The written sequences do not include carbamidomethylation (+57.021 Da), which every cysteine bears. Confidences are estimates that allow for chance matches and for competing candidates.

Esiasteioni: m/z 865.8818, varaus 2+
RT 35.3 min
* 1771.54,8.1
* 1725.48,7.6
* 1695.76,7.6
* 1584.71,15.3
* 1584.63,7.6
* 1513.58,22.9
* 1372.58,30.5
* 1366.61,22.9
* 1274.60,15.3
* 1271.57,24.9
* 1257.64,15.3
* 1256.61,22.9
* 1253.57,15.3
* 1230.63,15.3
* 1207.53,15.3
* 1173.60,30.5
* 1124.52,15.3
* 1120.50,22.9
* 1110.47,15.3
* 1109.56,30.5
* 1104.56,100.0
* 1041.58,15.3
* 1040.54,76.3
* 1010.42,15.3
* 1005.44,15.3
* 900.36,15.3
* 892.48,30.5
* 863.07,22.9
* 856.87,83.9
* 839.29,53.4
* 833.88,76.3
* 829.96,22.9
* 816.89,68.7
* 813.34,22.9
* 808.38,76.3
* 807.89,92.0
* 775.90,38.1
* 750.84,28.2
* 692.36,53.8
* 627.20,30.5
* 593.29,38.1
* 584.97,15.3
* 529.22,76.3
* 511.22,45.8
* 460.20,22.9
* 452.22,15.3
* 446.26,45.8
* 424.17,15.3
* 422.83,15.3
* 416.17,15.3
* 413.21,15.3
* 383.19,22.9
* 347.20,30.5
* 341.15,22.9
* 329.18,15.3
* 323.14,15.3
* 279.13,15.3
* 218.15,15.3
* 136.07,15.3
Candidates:
- DDKTS[+79.9663]PDSIVM[+15.9949]VEAK, probability 99%
Modifications: phosphorylation on S5 and oxidation on M11 | Monoisotopic mass: 1729.7481 Da | Precursor error: +0.5 ppm | Share of listed intensity explained: 55% | Cleavages seen: 12 of 14 | Precursor neutral mass: 1729.749 Da
What each peak is: 218.15 is y2, 329.18 is y3-H2O, 341.15 is b3-H2O, 347.20 is y3, 446.26 is y4, 460.20 is b4, 529.22 is b5-H3PO4, 593.29 is y5, 627.20 is b5, 692.36 is y6, 750.84 is y13++, 808.38 is y14++, 816.89 is parent-H3PO4++, 833.88 is parent-CH4SO++, 839.29 is b7, 856.87 is parent-H2O++, 892.48 is y8, 1104.56 is y10, 1173.60 is y11-H3PO4, 1253.57 is y11-H2O, 1271.57 is y11, 1372.58 is y12, 1584.63 is b14

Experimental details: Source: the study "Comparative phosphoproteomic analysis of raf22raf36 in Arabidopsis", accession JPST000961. The biological source of the sample is Arabidopsis thaliana. The enzyme used for digestion was trypsin. The measurements were made on TripleTOF 5600.